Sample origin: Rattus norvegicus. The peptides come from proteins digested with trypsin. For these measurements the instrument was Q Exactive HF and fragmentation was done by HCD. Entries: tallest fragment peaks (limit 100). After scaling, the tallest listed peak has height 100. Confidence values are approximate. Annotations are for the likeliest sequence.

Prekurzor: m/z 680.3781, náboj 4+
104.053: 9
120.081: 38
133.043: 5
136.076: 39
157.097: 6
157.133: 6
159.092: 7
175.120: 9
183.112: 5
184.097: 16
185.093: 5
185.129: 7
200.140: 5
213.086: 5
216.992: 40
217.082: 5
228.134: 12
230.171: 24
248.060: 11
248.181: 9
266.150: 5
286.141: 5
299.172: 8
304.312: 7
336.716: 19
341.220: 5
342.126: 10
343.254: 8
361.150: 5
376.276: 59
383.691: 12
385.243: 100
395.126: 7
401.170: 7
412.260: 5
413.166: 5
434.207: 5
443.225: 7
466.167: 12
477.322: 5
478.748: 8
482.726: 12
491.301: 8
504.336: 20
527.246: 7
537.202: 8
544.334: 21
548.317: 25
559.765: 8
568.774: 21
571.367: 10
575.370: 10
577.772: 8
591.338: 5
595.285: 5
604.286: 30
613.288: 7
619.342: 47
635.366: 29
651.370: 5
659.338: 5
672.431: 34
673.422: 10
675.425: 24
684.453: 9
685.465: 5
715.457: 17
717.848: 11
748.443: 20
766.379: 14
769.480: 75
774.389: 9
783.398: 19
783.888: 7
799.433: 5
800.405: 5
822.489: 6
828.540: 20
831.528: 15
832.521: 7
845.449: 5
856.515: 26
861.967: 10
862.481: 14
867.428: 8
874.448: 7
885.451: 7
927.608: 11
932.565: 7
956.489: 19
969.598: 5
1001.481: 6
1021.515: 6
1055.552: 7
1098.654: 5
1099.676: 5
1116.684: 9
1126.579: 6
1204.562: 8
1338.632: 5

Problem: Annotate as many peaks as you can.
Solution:
m/z 376.276: y1 +K[+229.1629]
m/z 504.336: y2 +Q
m/z 575.370: y3 +A
m/z 672.431: y4 +P
m/z 336.716: y4++
m/z 769.480: y5 +P
m/z 385.243: y5++
m/z 856.515: y6 +S
m/z 969.598: y7 +L
m/z 619.342: b5
m/z 766.379: b6 +M[+15.9949]
m/z 867.428: b7 +T
m/z 266.150: PPA internal
m/z 299.172: ALN internal
m/z 341.220: LNI internal
m/z 412.260: ALNI internal
m/z 104.053: M immonium
m/z 120.081: F immonium
m/z 230.171: cleaved tag

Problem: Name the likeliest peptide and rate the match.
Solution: [+229.1629]-GFGGAM[+15.9949]TDATALNILALSPPAQK[+229.1629]
P(correct): 99%
Also possible: -

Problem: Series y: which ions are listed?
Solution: y1, y2, y3, y4, y5, y6 and y7.